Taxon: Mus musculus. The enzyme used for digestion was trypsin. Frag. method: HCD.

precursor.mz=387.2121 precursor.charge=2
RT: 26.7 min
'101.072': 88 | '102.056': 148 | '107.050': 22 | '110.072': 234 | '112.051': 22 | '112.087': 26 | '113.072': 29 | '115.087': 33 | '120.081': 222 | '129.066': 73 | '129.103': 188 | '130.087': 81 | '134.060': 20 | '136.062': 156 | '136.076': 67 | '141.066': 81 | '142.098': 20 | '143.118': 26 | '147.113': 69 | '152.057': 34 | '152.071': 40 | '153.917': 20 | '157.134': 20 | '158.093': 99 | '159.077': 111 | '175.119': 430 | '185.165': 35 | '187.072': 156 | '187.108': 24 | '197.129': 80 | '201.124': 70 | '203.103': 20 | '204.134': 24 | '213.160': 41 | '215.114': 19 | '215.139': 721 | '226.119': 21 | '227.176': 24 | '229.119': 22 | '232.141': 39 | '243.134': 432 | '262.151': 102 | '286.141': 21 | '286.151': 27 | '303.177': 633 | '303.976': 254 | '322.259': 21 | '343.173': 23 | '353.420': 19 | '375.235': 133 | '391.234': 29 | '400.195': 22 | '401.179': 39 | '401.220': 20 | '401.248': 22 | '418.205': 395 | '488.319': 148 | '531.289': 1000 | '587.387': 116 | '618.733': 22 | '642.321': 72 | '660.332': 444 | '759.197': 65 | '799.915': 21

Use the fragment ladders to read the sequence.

In neutral form, the 2+ precursor at m/z 387.2121 has a mass of 772.410 Da.

y series (read from the C-terminus; start 19.018, water plus a proton):
y1 175.119: +156.101 = R
y2 232.141: +57.022 = G
y3 303.177: +71.036 = A
y4 418.205: +115.028 = D
y5 531.289: +113.084 = L/I
y6 660.332: +129.043 = E
From the last y ion to the intact peptide (MH+): 113.08 = L/I

The peptide in the match is LELDAGR, at 772.408 Da by calculation. The mass differences alone cannot distinguish L from I.

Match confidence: 0.99
Peak assignments:
* 101.072 = int. AG-CO
* 102.056 = immonium E
* 112.087 = immonium R-NH3
* 129.066 = int. AG
* 158.093 = y(1)-NH3
* 175.119 = y(1)
* 201.124 = int. LD-CO
* 215.114 = y(2)-NH3
* 215.139 = a(2)
* 229.119 = int. LD
* 232.141 = y(2)
* 243.134 = b(2)
* 286.151 = y(3)-NH3
* 303.177 = y(3)
* 400.195 = y(4)-H2O
* 401.179 = y(4)-NH3
* 418.205 = y(4)
* 531.289 = y(5)
* 642.321 = y(6)-H2O
* 660.332 = y(6)
Further peaks fit a co-eluting peptide: GEVLISR, charge 2, m/z 387.23; its peaks: b(2) 187.072, y(2) 262.151, b(3) 286.141, y(3) 375.235, y(4) 488.319, y(5) 587.387